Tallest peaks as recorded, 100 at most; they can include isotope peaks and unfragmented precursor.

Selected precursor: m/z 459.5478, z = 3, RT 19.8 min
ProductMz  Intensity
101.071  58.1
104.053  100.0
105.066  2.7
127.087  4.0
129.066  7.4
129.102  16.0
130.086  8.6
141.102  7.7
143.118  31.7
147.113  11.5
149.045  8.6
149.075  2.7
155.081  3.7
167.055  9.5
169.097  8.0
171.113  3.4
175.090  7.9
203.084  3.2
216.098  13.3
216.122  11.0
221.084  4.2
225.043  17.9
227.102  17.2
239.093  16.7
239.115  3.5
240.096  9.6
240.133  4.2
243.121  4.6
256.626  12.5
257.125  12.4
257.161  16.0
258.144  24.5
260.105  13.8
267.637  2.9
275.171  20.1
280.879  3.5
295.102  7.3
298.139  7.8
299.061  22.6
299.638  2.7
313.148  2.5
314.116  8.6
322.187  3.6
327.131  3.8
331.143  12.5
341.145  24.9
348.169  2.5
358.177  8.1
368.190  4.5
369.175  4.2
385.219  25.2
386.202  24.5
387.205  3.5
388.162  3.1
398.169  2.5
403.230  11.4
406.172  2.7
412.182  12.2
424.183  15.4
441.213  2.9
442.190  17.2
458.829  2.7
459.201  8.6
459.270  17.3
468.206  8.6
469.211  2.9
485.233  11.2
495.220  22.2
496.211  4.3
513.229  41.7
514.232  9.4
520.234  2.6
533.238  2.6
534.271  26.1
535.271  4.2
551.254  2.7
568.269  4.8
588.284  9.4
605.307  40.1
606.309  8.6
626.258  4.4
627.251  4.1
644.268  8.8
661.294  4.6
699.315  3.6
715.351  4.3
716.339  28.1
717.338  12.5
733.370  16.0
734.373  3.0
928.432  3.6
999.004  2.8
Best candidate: APENTMQAMQQK (prob. 0.99)
Precursor mass error: -0.6 ppm
Matched intensity: 69%
Bonds covered: 10 of 11
Order not fixed by the main ion series: A1-P2
Peaks accounted for: 101.071 imm(Q) | 104.053 imm(M) | 129.102 y1-H2O | 130.086 y1-NH3 | 141.102 a2 | 147.113 y1 | 169.097 b2 | 175.090 int. AM-CO | 203.084 int. AM | 216.098 int. NT | 227.102 int. PE | 257.125 int. QQ | 257.161 y2-H2O | 258.144 y2-NH3 | 260.105 int. MQ | 267.637 y4++ | 275.171 y2 | 298.139 b3 | 331.143 int. MQA | 341.145 int. PEN | 385.219 y3-H2O | 386.202 y3-NH3 | 387.205 y3-NH3 M+1 | 388.162 int. MQQ | 403.230 y3 | 412.182 b4 | 442.190 int. PENT | 459.201 int. QAMQ | 485.233 a5 | 495.220 b5-H2O | 513.229 b5 | 514.232 b5 M+1 | 534.271 y4 | 535.271 y4 M+1 | 588.284 y5-NH3 | 605.307 y5 | 606.309 y5 M+1 | 626.258 b6-H2O | 644.268 b6 | 716.339 y6-NH3 | 717.338 y6-NH3 M+1 | 733.370 y6 | 734.373 y6 M+1

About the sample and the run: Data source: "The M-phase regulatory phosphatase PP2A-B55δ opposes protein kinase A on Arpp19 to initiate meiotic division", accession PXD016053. Derived from Xenopus laevis. The digest was prepared with trypsin. The data come from Q Exactive Plus.